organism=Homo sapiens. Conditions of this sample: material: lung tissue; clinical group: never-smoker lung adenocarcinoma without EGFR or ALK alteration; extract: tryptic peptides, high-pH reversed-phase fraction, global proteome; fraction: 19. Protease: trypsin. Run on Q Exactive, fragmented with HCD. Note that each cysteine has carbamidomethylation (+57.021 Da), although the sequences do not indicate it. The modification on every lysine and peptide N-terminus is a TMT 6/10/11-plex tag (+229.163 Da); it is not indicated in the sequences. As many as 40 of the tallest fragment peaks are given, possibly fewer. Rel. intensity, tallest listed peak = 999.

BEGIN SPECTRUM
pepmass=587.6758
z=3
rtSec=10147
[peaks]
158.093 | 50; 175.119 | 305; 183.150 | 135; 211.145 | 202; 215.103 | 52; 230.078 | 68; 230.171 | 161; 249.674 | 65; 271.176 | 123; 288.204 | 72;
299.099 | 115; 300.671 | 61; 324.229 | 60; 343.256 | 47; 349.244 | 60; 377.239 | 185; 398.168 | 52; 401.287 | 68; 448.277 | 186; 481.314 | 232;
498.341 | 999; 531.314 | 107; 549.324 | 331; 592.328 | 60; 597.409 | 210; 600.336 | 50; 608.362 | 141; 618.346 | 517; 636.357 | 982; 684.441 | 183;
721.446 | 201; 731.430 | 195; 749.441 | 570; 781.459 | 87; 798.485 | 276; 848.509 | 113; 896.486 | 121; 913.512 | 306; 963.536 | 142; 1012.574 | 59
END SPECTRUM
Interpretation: FATSLVDNSVPLLR (almost certain)
Elemental formula: C77[13C]4H134N19[15N]O23; Mass error: +1.2 ppm; Share of listed intensity explained: 95%; Cleavages seen: 13 of 13; Organism: Homo sapiens
Peak identities: 158.093: y1-NH3+, 175.119: y1+, 183.150: int(PL-CO), 211.145: int(PL), 215.103: int(VD), 230.078: int(DN), 230.171: cleaved tag, 249.674: y4++, 271.176: y2-NH3+, 288.204: y2+, 324.229: int(PLL), 349.244: a1+, 377.239: b1+, 401.287: y3+, 448.277: b2+, 481.314: y4-NH3+, 498.341: y4+, 531.314: b3-H2O+, 549.324: b3+, 597.409: y5+, 608.362: a4+, 618.346: b4-H2O+, 636.357: b4+, 684.441: y6+, 721.446: a5+, 731.430: b5-H2O+, 749.441: b5+, 781.459: y7-NH3+, 798.485: y7+, 848.509: b6+, 896.486: y8-NH3+, 913.512: y8+, 963.536: b7+, 1012.574: y9+